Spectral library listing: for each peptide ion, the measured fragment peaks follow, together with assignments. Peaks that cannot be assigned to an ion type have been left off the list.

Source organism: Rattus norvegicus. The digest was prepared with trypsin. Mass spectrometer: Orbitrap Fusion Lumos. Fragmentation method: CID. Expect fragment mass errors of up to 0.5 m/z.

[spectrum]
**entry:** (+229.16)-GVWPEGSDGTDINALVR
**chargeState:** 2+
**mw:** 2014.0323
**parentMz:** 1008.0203
m/z & Intensität (%) & Zuordnung \\
358.17 & 22.08 & a2 \\
386.34 & 36.50 & b2 \\
544.23 & 24.43 & a3 \\
572.47 & 45.61 & y5 or b3 \\
685.59 & 47.53 & y6 \\
798.38 & 37.62 & b5 \\
958.51 & 83.20 & y9 \\
959.34 & 8.61 & y9 isotope \\
1057.45 & 82.08 & b8 \\
1073.71 & 9.89 & y10 \\
1217.78 & 19.48 & y12 \\
1330.65 & 94.04 & b11 \\
1443.72 & 100.00 & y14 \\
1444.66 & 12.27 & y14 isotope \\
1629.75 & 24.83 & y15 \\
Probability correct: 99%